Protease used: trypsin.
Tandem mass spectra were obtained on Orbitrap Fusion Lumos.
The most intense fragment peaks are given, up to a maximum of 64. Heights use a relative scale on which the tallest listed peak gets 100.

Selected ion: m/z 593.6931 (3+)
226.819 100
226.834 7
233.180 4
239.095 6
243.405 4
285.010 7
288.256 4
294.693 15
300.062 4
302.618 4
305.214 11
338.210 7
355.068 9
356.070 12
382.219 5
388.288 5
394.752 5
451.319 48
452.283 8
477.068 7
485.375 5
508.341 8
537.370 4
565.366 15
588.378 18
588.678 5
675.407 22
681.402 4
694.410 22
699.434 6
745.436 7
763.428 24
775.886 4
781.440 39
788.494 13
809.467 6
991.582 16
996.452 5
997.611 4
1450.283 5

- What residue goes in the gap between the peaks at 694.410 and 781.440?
  For a gap of 87.030, the match is serine (S), with residue mass 87.032.

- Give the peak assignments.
  y1 (451.32) | y2 (588.38) | y2(2+) (294.69) | y3 (675.41) | y3(2+) (338.21) | y4 (788.49) | y4(2+) (394.75) | b1 (452.28) | b2 (565.37) | b3 (694.41) | b4 (781.44) | b6 (991.58) | b4-18 (763.43) | a2 (537.37) | whole tag (305.21)

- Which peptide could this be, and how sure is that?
  [+304.2071]-FLESPILSHK[+304.2071] (99%)

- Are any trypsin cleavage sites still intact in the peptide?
  None present.

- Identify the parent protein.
  Uncharacterized protein (Bd2680, Q6MJT8), residues 753 to 762.

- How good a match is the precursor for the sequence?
  Taking 593.6935 as the calculated m/z, the error equals -0.7 ppm.

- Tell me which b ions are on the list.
  b1, b2, b3, b4 and b6.